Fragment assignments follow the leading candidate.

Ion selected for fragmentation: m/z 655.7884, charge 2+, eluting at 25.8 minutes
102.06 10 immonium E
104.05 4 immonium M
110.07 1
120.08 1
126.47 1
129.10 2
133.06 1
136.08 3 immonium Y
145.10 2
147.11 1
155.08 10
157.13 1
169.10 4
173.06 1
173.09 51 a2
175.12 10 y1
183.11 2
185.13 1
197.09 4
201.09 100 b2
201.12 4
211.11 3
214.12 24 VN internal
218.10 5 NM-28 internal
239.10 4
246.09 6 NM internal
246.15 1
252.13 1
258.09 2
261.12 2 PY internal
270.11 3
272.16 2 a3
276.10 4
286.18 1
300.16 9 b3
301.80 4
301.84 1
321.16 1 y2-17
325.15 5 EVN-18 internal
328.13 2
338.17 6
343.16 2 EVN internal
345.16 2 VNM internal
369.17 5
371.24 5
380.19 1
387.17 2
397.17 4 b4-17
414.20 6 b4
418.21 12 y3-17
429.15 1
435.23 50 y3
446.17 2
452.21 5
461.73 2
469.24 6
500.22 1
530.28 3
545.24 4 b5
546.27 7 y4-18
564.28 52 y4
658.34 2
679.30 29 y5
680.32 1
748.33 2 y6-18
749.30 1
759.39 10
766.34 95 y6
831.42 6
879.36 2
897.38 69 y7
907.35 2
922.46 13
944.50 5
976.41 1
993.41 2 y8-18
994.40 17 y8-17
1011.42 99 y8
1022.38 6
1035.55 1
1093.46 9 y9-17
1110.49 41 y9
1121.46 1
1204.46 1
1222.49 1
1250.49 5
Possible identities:
  AEVNMSDEPYR [99%]
Modifications: none | Bond coverage: 8 of 10 | From protein: Uncharacterized protein (SMACR_00871, A0A8S9A7H8) | Protein positions: 163-173 | Species: Sordaria macrospora
Likely also present: MGSLYTQHFAR, charge 2, m/z 655.82; its peaks: y2 246.15, b3 276.10, y4 530.28, y5 658.34, y6 759.39, y7 922.46

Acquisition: Sampled organism(s): Sordaria macrospora. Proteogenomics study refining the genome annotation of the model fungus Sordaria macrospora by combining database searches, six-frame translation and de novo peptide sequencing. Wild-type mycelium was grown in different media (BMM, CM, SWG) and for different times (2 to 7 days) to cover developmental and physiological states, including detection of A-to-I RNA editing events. Conditions of this sample: strain: R19027 (wild type); genotype: wild type; genome: PRJNA391581; material: mycelium; time: 7 days; medium: BMM liquid medium; method: trypsin digestion, pH 8. For digestion, trypsin was used.